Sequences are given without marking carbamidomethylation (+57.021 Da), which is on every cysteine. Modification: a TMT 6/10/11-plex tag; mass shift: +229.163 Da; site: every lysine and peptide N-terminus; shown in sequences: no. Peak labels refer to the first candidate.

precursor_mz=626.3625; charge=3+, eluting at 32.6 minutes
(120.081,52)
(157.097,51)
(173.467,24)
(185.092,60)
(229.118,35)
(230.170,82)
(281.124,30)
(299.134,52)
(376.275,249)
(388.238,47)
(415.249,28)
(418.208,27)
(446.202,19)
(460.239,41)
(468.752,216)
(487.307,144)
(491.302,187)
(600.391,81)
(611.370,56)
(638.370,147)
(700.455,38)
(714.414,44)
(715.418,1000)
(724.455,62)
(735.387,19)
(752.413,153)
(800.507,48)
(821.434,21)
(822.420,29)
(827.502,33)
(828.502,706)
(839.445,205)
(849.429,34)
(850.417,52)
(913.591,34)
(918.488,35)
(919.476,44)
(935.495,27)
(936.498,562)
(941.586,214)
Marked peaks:
376.275 → y1 +K
491.302 → y2 +D
638.370 → y3 +F
752.413 → y4 +N
839.445 → y5 +S
936.498 → y6 +P
468.752 → y6(2+)
388.238 → b2 +SA
487.307 → b3 +V
600.391 → b4 +L
715.418 → b5 +D
828.502 → b6 +L
941.586 → b7 +I
735.387 → y4-NH3
821.434 → y5-H2O
822.420 → y5-NH3
918.488 → y6-H2O
919.476 → y6-NH3
460.239 → y6-NH3(2+)
800.507 → a6
913.591 → a7
157.097 → int PS-CO
185.092 → int PS
229.118 → int LD
281.124 → int PSN-H2O
299.134 → int PSN
446.202 → int PSNF
120.081 → imm(F)
230.170 → intact tag
Assignment: SAVLDLIPSNFDK (99%)
Formula: C80[13C]8H143N17[15N]2O25
Theoretical neutral mass: 1876.0712 Da
Cleavages seen: 11 of 12
Protein's organism: Chaetomium thermophilum
Residues whose order the peaks leave open: S1-A2

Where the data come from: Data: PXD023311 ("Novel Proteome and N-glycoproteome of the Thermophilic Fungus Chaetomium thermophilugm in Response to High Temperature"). Species sampled: Thermochaetoides thermophila. Conditions of this sample: strain: CGMCC 3.17990; material: mycelium; medium: CCM medium; time: 3 days growth; temperature: 30, 50 and 55 °C mixed in one TMT set; fraction: 13. Proteins were subjected to digestion with trypsin. Run on Q Exactive Plus, fragmented with HCD.